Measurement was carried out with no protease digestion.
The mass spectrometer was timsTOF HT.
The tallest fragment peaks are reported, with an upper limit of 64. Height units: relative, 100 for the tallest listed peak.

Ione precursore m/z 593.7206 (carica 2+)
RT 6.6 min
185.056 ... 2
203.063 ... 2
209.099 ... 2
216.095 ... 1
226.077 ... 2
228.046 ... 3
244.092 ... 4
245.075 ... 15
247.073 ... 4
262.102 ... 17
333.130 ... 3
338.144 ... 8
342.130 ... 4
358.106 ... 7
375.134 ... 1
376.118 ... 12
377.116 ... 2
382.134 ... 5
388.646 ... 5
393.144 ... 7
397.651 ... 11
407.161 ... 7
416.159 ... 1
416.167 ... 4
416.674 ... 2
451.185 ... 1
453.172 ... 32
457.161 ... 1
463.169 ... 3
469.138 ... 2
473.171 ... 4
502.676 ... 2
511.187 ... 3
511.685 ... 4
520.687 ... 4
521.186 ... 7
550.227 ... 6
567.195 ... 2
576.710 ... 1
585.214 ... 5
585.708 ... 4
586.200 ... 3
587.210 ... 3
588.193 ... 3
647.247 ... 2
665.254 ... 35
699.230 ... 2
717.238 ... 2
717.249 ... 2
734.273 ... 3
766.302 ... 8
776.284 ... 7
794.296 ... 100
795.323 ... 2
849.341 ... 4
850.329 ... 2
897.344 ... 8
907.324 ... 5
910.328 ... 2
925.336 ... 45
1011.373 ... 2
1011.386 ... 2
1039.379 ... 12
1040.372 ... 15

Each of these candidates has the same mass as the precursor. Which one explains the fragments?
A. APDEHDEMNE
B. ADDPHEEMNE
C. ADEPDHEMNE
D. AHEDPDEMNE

D
Matching b and y ions: 10 for A, 9 for B, 9 for C and 14 for D.

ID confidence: 99%
Identified fragments: y2 (262.102), y3 (393.144), y6 (734.273), b2 (209.099), b3 (338.144), b4 (453.172), b5 (550.227), b6 (665.254), b6(2+) (333.130), b7 (794.296), b7(2+) (397.651), b8 (925.336), b8(2+) (463.169), b9 (1039.379), y2-18 (244.092), y2-17 (245.075), y3-18 (375.134), y3-17 (376.118), y6-17 (717.238), b6-18 (647.247), b7-18 (776.284), b7-18(2+) (388.646), b8-18 (907.324), b9-18(2+) (511.187), b9-17(2+) (511.685), a7 (766.302), a8 (897.344), a9 (1011.386), precursor-17(2+) (585.214), internal-EDP (342.130), internal-HED (382.134), internal-PDEM (473.171), internal-PDEMN (587.210)